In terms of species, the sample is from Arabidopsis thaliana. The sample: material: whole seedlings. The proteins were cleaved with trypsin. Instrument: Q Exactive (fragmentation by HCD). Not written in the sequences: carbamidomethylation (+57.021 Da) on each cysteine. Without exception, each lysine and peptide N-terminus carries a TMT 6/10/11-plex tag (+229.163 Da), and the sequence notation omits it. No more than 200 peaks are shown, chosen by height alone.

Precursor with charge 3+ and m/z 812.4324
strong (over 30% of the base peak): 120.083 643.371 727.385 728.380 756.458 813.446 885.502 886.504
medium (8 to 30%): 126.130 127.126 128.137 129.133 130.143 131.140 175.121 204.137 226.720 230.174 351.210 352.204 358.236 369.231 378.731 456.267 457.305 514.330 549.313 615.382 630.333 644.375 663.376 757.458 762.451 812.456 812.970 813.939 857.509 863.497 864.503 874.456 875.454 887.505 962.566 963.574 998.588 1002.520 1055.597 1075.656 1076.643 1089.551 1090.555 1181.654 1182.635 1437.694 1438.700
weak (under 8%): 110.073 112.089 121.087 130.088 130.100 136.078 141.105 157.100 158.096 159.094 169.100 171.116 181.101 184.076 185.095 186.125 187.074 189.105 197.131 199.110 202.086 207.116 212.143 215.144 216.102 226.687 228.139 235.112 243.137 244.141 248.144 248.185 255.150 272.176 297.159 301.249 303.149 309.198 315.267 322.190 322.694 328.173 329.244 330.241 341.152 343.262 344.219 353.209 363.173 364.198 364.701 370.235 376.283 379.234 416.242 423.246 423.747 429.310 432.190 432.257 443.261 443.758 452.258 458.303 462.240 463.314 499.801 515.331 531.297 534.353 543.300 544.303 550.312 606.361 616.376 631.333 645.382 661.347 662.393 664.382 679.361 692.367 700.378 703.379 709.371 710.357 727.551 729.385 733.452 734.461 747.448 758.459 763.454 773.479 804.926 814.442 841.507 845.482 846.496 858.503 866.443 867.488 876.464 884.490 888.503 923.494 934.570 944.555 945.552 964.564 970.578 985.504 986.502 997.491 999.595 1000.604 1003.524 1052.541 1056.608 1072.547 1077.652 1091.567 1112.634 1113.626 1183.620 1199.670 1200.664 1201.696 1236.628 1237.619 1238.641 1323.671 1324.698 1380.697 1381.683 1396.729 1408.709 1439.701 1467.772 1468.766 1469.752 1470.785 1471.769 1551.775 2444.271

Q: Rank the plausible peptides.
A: GAVGELEIGGSFSQFPSSSPPR
Est. probability: 99%

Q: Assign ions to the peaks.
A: b7+ = 885.502, y7+ = 727.385, b5+ = 643.371, F immonium = 120.083, b7+ 13C = 886.504, b6+ = 756.458, y7+ 13C = 728.380, y3+ = 369.231, reporter ion = 127.126, reporter ion = 126.130, reporter ion = 131.140, y8+ = 874.456, tag ion = 230.174, reporter ion = 129.133, reporter ion = 130.143, b5+ 13C = 644.375, reporter ion = 128.137, y10+ = 1089.551, y3-NH3+ = 352.204, b6+ 13C = 757.458, b8+ = 998.588, y1+ = 175.121, y10+ 13C = 1090.555, b3+ = 457.305, y8+ 13C = 875.454, b7+ 13C2 = 887.505, y14+ = 1437.694, y14+ 13C = 1438.700, a7+ = 857.509, y6+ = 630.333, y9+ = 1002.520, b11-H2O+ = 1181.654, b2+ = 358.236, a5+ = 615.382, b4+ = 514.330, b9+ = 1055.597, y4+ = 456.267, y7+ 13C2 = 729.385, internal SQ = 216.102, internal EL = 243.137, y5+ = 543.300, b8+ 13C = 999.595, y9+ 13C = 1003.524, b11+ = 1199.670, internal SF = 235.112, b10+ = 1112.634, y11+ = 1236.628, y3+ 13C = 370.235, y2-NH3+ = 255.150, internal PS = 185.095, y10+ 13C2 = 1091.567, a7+ 13C = 858.503, y13+ = 1380.697, y11+ 13C = 1237.619, y11+ 13C2 = 1238.641, internal SF-CO = 207.116, y14+ 13C2 = 1439.701, b9+ 13C = 1056.608, y13+ 13C = 1381.683, F immonium 13C = 121.087, y6+ 13C = 631.333, y8+ 13C2 = 876.464, y7-H2O+ = 709.371, internal AV = 171.116, internal FSQ = 363.173, internal GGS = 202.086, b10+ 13C = 1113.626, y7-NH3+ = 710.357, a2+ = 330.241, b3+ 13C = 458.303, b5+ 13C2 = 645.382, b4+ 13C = 515.331, y12+ = 1323.671, b11+ 13C = 1200.664, b6+ 13C2 = 758.459, y3-NH3+ 13C = 353.209, internal VG = 157.100, y9-NH3+ = 985.504, a5+ 13C = 616.376, y2+ = 272.176, internal EL-CO = 215.144, y7++ = 364.198, internal AVG = 228.139, b7-H2O+ = 867.488, y1-NH3+ = 158.096, y5+ 13C = 544.303, b7+ 13C3 = 888.503, R-NH3 immonium = 112.089, a3+ = 429.310, b8+ 13C2 = 1000.604, y9-NH3+ 13C = 986.502, internal GE = 187.074, y7++ 13C = 364.701, internal EL 13C = 244.141, internal GGS-H2O = 184.076

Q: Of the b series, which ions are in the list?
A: b2, b3, b4, b5, b6, b7, b8, b9, b10 and b11.

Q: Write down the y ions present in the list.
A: y1, y2, y3, y4, y5, y6, y7, y8, y9, y10, y11, y12, y13 and y14.

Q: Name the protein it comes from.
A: AT3g04650/F7O18_13 (At3g04650, Q9SR09), residues 176 to 197 (not unique: other genes encoding it, 2).

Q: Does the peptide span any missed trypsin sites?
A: Zero.